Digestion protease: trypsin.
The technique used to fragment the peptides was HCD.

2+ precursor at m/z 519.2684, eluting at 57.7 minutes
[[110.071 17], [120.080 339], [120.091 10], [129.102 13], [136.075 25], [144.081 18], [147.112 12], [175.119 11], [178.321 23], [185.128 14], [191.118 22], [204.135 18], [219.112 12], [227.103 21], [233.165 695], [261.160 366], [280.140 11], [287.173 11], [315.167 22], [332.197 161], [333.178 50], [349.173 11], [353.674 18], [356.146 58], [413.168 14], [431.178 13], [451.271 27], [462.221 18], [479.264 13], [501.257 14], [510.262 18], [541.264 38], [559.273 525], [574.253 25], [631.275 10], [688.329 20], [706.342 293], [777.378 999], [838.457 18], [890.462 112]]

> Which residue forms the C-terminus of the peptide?
Lysine (K)

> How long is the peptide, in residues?
Number of residues: 9.

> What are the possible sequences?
{"FLAFPEEGK": "99%"}

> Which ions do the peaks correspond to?
120.080 imm. F, 129.102 y1-18, 147.112 y1, 185.128 int. LA, 191.118 int. AF-28, 204.135 y2, 219.112 int. AF, 227.103 int. PE, 233.165 a2, 261.160 b2, 280.140 y5(2+), 315.167 y3-18, 332.197 b3, 333.178 y3, 353.674 y6(2+), 356.146 int. PEE, 413.168 int. PEEG, 451.271 a4, 462.221 y4, 479.264 b4, 510.262 parent-18(2+), 541.264 y5-18, 559.273 y5, 688.329 y6-18, 706.342 y6, 777.378 y7, 890.462 y8